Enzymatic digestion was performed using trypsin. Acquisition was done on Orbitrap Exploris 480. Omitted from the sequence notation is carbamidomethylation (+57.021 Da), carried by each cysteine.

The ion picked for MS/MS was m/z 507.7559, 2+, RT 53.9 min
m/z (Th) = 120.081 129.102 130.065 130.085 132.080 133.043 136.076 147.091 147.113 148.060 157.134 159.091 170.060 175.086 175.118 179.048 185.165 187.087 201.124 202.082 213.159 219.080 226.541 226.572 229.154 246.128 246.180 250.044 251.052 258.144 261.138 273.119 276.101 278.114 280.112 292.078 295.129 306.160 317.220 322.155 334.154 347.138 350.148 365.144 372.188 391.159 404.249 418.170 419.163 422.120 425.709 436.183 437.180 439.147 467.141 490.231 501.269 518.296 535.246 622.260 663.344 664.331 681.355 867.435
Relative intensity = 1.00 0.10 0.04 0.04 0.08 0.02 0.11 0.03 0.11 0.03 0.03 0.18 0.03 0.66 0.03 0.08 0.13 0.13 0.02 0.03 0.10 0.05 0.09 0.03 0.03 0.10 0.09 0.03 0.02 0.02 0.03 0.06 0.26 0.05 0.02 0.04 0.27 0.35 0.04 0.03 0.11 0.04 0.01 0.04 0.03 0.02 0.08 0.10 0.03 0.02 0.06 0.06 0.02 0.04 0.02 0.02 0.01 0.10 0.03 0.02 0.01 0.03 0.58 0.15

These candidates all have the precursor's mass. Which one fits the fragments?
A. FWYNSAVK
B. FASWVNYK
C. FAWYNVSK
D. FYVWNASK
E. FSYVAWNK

FWYNSAVK, labeled A.

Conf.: near certain, 99%
Labelled peaks:
imm F 120.081
y1-H2O 129.102
y1-NH3 130.085
imm Y 136.076
y1 147.113
imm W 159.091
internal-NS 202.082
y2-NH3 229.154
y2 246.180
internal-SAV 258.144
internal-NSA 273.119
internal-YN 278.114
a2 306.160
y3 317.220
internal-WY-CO 322.155
b2 334.154
internal-WY 350.148
internal-YNS 365.144
internal-NSAV 372.188
y4 404.249
y7-NH3^2+ 425.709
internal-YNSA 436.183
y5-NH3 501.269
y5 518.296
y6-H2O 663.344
y6-NH3 664.331
y6 681.355
y7 867.435